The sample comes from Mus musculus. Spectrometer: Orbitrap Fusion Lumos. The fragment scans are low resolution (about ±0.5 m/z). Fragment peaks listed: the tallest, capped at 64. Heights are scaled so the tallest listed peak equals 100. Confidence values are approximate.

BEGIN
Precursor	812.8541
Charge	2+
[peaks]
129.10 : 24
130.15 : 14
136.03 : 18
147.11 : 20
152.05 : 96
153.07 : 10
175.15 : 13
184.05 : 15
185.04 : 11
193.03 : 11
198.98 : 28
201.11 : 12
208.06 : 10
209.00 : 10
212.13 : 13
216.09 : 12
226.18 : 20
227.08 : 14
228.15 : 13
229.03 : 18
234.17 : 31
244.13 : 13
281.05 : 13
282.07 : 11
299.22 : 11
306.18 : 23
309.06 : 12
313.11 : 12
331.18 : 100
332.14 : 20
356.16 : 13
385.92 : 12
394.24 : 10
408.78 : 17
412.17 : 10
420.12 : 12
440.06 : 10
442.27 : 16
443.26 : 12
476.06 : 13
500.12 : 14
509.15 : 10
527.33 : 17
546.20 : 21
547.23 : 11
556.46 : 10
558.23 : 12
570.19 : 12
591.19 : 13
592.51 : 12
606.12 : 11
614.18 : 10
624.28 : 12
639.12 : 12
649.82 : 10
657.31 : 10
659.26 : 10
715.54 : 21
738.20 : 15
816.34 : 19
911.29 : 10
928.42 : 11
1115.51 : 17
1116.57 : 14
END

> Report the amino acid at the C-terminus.
Lysine, symbol K.

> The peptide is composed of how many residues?
Number of residues: 14.

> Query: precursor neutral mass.
1623.694 Da, obtained as 2 × (m/z − 1.00728).

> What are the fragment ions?
147.11 [y1]; 234.17 [y2]; 331.18 [y3]; 546.20 [y5]; 659.26 [y6]; 1115.51 [y10]; 558.23 [y10++]; 229.03 [b2]; 129.10 [y1-H2O]; 216.09 [y2-H2O]; 412.17 [b4-H3PO4]; 509.15 [b5-H3PO4]; 201.11 [a2]; 1116.57 [y10 isotope]

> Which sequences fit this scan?
- LDNS[Phospho]PNMNISQPSK (99%)

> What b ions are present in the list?
b2.